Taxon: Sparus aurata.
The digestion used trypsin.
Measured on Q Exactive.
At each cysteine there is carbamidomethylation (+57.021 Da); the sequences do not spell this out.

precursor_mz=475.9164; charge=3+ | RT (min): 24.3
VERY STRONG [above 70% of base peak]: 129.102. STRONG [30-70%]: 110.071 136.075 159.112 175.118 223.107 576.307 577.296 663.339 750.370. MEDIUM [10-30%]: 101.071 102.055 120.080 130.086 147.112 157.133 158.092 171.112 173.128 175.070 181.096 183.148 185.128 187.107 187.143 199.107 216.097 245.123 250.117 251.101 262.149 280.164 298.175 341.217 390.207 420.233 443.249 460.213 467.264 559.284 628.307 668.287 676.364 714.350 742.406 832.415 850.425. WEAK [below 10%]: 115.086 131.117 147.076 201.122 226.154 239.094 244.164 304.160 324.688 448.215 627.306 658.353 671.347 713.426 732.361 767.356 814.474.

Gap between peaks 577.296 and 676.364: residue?
The spacing comes out at 99.068. That corresponds to valine (V), residue mass 99.068.

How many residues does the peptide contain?
13 residues long.

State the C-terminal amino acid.
Arginine, written R.

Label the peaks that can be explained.
175.118 y1 +R, 262.149 y2 +S, 390.207 y3 +Q, 576.307 y5 +VS, 663.339 y6 +S, 750.370 y7 +S, 251.101 b2 +SY, 577.296 b5 +KPT, 676.364 b6 +V, 850.425 b8 +SS, 158.092 y1-NH3, 245.123 y2-NH3, 460.213 y4-NH3, 732.361 y7-H2O, 181.096 b3-H2O 2+, 559.284 b5-H2O, 658.353 b6-H2O, 832.415 b8-H2O, 223.107 a2, 147.076 internal-SS-CO, 159.112 internal-VS-CO, 171.112 internal-PT-CO, 173.128 internal-TV-CO, 175.070 internal-SS, 187.107 internal-VS, 199.107 internal-PT, 201.122 internal-TV, 216.097 internal-SQ, 226.154 internal-KP, 280.164 internal-PTV-H2O, 298.175 internal-PTV, 101.071 imm(Q), 136.075 imm(Y)

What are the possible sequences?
{"SYKPTVSSVSQSR": 0.99}

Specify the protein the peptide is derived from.
Interferon-induced protein 44-like (LOC115591089, A0A671V4W5), residues 292 to 304.

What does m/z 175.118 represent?
The ion observed at m/z 175.118 is y1. It represents the last residue (R), charge 1+.